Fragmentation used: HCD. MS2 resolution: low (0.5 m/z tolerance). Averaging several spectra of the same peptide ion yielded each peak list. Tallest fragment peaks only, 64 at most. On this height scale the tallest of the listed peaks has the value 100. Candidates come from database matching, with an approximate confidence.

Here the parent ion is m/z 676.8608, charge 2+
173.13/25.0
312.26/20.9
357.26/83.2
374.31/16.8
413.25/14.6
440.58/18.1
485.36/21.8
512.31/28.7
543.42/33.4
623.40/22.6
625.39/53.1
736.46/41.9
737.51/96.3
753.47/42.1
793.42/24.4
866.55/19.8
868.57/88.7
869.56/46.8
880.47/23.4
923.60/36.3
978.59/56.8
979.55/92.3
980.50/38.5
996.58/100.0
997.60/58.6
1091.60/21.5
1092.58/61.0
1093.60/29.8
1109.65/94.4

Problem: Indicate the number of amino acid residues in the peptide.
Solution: The peptide is 12 residues long.

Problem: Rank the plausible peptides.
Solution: WGIQMGHSVLPK
P(correct): 99%

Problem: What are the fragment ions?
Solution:
- y5, 543.42
- y7, 737.51
- y8, 868.57
- y9, 996.58
- y10, 1109.65
- b4, 485.36
- b7-NH3, 793.42
- b8-NH3, 880.47
- b10-H2O, 1091.60
- b3 or y3, 357.26
- b9-H2O or y9-H2O, 978.59
- b9-NH3 or y9-NH3, 979.55
- y8 isotope, 869.56
- y9 isotope, 997.60